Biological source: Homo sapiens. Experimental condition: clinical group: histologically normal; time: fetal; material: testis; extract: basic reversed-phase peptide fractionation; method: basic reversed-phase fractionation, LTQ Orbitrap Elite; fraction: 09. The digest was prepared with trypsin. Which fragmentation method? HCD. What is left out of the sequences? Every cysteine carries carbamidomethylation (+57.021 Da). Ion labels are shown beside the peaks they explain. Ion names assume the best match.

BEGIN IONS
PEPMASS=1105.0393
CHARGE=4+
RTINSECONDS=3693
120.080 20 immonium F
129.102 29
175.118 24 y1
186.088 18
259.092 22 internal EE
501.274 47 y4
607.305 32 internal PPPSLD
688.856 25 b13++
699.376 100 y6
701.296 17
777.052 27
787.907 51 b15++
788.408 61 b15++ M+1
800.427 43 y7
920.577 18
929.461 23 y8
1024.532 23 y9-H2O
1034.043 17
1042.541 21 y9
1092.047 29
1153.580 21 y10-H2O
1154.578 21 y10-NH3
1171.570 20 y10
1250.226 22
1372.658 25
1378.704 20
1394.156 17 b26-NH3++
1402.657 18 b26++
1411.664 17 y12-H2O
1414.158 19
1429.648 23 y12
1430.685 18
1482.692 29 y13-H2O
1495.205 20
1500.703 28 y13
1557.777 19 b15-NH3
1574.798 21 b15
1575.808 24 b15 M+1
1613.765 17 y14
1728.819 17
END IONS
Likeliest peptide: LKGLGCQTLGPHNPTPPPSLDM(ox)FAEELAEEELETPTPTQR 90%
Mods: oxidation on M22
Calculated monoisotopic mass: 4416.1254 Da
Precursor mass error: +0.6 ppm
Explained intensity: 72%
Cleavages seen: 12 of 39
Protein match: CD2 antigen cytoplasmic tail-binding protein 2 (CD2BP2, O95400)
Observed mass: 4416.128 Da
Stretches of unproven order: L1-N13, P14-T15, P16-E26, P35-T36, P37-Q39